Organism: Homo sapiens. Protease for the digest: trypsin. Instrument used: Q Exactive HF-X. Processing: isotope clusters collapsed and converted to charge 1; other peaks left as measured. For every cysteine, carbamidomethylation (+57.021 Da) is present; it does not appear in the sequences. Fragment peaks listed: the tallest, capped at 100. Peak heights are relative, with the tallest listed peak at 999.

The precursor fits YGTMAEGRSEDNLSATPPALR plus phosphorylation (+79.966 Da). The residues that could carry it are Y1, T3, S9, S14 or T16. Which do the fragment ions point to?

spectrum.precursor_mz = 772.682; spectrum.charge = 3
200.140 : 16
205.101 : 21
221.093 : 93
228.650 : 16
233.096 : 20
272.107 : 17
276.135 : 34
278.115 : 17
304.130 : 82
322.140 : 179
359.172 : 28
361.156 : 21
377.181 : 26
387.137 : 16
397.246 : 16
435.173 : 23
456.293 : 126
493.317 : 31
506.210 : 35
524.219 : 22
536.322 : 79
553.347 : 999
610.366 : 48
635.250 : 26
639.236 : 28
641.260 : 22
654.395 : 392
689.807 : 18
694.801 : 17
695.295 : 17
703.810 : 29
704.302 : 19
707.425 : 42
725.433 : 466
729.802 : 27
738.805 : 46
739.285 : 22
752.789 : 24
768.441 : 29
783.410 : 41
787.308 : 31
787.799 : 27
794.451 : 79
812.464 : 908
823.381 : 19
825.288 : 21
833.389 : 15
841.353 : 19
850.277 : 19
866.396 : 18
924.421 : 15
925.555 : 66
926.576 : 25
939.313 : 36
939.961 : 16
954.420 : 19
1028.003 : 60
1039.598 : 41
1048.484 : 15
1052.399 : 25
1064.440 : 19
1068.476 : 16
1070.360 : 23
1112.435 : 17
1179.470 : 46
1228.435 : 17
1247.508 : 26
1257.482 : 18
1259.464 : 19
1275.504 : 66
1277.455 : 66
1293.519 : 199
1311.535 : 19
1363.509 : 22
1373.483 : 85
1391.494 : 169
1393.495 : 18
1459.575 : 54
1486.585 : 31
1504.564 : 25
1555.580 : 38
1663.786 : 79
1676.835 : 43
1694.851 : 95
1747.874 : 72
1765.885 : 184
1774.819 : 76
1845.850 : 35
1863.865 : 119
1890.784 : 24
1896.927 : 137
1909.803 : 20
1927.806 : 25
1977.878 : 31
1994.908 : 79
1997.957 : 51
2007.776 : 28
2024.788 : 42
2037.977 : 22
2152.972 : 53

With the modification at S9, the peptide reads YGTMAEGRS[Phospho]EDNLSATPPALR. On the basis of y8 at 812.464, y9 at 925.555 and b12 at 1391.494, the site that fits is S9, not S14. b3 at 322.140, y15 at 1663.786 and y17 at 1863.865 can be explained by S9 but not by T3. y6 at 654.395, y7 at 725.433 and y8 at 812.464 can be explained by S9 but not by T16.

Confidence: 99%
Ion assignments: y5 (553.347) | y8 (812.464) | y7 (725.433) | y6 (654.395) | b12-H3PO4 (1293.519) | y17-H3PO4 (1765.885) | b3 (322.140) | b12 (1391.494) | y18-H3PO4 (1896.927) | y4 (456.293) | y17 (1863.865) | y16-H3PO4 (1694.851) | b2 (221.093) | b12-H2O (1373.483) | b3-H2O (304.130) | y5-NH3 (536.322) | y8-H2O (794.451) | y15 (1663.786) | y18 (1994.908) | y16-H2O (1774.819) | y9 (925.555) | b11 (1277.455) | y20-H3PO4++ (1028.003) | y20 (2152.972) | b11-H3PO4 (1179.470) | y7-H2O (707.425) | y15-H3PO4++ (783.410) | y10 (1039.598) | y17-H2O (1845.850) | b5-H2O (506.210) | y18-NH3 (1977.878) | b14-H2O++ (787.308) | b13-H3PO4++ (703.810) | b11++ (639.236) | b14-NH3++ (787.799) | b6-H2O (635.250) | b13++ (752.789) | b4-H2O (435.173) | a12 (1363.509) | b5 (524.219) | TM-CO internal (205.101) | GTMA internal (361.156) | TM internal (233.096) | b10-H3PO4 (1064.440) | y20-NH3++ (1068.476) | y4++ (228.650) | y19++ (1048.484)